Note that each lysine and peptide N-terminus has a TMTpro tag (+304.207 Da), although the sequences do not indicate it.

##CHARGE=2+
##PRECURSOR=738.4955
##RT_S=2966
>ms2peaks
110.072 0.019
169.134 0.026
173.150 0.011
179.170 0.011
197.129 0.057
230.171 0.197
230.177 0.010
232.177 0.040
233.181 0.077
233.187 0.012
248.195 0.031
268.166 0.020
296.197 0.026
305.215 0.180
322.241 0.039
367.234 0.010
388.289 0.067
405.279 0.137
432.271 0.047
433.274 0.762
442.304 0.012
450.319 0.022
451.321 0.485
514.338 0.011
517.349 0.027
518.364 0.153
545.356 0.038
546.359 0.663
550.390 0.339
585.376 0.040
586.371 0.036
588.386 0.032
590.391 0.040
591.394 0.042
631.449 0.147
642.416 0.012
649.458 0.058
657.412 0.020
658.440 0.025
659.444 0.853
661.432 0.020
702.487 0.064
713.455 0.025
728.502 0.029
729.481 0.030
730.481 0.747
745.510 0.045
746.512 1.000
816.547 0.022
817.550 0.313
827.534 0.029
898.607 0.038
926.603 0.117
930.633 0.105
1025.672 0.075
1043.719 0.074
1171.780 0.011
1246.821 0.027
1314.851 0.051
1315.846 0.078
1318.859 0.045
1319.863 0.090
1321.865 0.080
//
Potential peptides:
1. QLLAPVVK, moderate
2. QILAPVVK, very weak
The I/L forms fit the peaks equally well.
Assigned peaks (top candidate): 746.512: y4; 659.444: b3; 433.274: b1; 730.481: b4; 546.359: b2; 451.321: y1; 550.390: y2; 817.550: y5; 305.215: cleaved tag; 518.364: a2; 631.449: a3; 405.279: a1; 926.603: b6; 930.633: y6; 1025.672: b7; 1043.719: y7; 702.487: a4; 649.458: y3; 197.129: internal-PV; 898.607: a6; 728.502: y4-H2O; 827.534: b5; 169.134: internal-PV-CO; 296.197: internal-PVV; 713.455: b4-NH3; 268.166: internal-APV; 642.416: b3-NH3; 367.234: internal-APVV

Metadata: Sample origin: Mus musculus. The sample: run type: fraction series; material: white adipose tissue; fraction: basic pH reverse phase fraction 40. The peptides result from digestion with trypsin. These are HCD spectra acquired on Q Exactive HF.